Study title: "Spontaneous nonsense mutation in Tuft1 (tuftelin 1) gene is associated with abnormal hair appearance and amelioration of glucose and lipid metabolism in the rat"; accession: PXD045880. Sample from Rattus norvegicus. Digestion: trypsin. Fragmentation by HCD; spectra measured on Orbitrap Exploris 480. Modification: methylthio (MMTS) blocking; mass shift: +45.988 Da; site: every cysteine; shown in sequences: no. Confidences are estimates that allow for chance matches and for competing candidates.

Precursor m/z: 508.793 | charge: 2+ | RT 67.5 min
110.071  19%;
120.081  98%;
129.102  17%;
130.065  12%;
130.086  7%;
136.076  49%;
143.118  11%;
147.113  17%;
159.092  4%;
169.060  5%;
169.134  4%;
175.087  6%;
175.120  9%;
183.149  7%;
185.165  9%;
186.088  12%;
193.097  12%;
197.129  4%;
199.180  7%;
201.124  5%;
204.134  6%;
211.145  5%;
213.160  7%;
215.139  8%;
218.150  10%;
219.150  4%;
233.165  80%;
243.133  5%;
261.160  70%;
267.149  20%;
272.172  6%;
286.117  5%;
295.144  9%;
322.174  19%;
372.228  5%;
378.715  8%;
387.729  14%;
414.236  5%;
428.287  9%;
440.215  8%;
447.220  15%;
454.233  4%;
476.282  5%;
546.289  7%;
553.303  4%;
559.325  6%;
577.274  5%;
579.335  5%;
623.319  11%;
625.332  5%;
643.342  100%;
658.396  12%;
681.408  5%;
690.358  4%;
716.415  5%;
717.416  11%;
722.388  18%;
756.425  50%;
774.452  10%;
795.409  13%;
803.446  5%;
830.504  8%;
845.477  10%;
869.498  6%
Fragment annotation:
ion	m/z
imm. F	120.081
y1-H2O+	129.102
y1-NH3+	130.086
y1+	147.113
internal-PV-CO	169.134
internal-LP-CO	183.149
internal-PV	197.129
y2+	204.134
internal-LP	211.145
a2+	233.165
b2+	261.160
y6++	322.174
y7++	378.715
internal-PVNE	440.215
y4+	447.220
y5+	546.289
y6-H2O+	625.332
y6+	643.342
y7+	756.425
Possible sequences:
- FLLPVNEGK (near certain, 99%)
Bonds covered: 6 of 8
Source protein: Ribosome maturation protein SBDS (Sbds, Q5RK30)
Species: Rattus norvegicus